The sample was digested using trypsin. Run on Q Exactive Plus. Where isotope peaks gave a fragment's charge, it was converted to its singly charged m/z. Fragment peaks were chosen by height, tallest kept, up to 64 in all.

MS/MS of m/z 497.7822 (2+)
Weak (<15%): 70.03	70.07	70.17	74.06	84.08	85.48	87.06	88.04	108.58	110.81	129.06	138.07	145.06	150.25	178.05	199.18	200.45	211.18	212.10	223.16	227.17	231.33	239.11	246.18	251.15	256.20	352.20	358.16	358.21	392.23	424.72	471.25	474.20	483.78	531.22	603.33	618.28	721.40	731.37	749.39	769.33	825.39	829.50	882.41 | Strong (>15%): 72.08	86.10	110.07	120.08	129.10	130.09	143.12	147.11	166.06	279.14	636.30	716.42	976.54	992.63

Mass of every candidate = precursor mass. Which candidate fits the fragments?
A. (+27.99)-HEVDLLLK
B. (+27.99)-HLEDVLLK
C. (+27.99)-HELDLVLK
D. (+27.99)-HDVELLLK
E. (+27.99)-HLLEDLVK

Choice E ((+27.99)-HLLEDLVK).

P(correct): 90%
Peak assignments: 147.11 (y1 +K); 246.18 (y2 +V); 603.33 (y5 +EDL); 716.42 (y6 +L); 829.50 (y7 +L); 166.06 (b1 +(+27.99)-H); 279.14 (b2 +L); 392.23 (b3 +L); 636.30 (b5 +ED); 749.39 (b6 +L); 129.10 (y1-H2O); 130.09 (y1-NH3); 618.28 (b5-H2O); 731.37 (b6-H2O); 138.07 (a1); 251.15 (a2); 199.18 (internal LL-CO); 227.17 (internal LL); 358.16 (internal LED); 471.25 (internal LLED); 72.08 (immonium V); 84.08 (immonium K-NH3); 86.10 (immonium L/I); 88.04 (immonium D); 110.07 (immonium H)